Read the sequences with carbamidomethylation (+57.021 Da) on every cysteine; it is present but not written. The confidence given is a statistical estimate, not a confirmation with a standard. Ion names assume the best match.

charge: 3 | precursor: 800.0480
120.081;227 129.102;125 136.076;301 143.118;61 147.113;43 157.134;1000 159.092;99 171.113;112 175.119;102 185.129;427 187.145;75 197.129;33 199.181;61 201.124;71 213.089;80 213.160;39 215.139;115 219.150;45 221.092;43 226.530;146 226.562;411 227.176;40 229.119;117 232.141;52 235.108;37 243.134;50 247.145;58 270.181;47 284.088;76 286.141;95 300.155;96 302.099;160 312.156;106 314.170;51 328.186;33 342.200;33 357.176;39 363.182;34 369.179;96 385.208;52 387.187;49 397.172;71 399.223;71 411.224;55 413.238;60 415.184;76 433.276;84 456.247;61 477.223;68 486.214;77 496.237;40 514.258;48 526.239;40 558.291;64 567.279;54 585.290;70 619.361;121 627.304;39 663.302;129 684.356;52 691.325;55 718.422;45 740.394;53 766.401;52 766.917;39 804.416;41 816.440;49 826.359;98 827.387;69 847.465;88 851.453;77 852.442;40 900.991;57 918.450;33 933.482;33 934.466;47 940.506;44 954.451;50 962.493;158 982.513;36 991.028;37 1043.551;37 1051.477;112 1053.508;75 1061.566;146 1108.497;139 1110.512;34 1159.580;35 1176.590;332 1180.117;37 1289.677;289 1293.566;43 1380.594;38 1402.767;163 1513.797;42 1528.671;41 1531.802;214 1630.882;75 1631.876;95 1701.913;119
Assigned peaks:
147.113 → y1+
691.325 → y7+
804.416 → y8+
918.450 → y9+
221.092 → b2+
129.102 → y1-H2O+
120.081 → imm F
136.076 → imm Y
Sequence: YGLYEVFKDAYMNLAGEEASK (confidence 0.90)
Modifications: none
Monoisotopic mass: 2397.1199 Da
Error: +1.0 ppm
Explained intensity: 9%
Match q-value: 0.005
Protein: Mitochondrial carrier protein (FOMPIDRAFT_1023356, S8E8D5)
Stretches of unproven order: Y1-G2, L3-M12, A15-S20

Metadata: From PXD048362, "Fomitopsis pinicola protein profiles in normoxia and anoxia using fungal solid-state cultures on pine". Origin (species): Fomitopsis pinicola. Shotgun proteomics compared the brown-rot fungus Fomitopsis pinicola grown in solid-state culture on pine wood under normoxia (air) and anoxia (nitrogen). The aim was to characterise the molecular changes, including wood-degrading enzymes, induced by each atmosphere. The peptides come from proteins digested with trypsin. The instrument in this experiment was Orbitrap Exploris 480.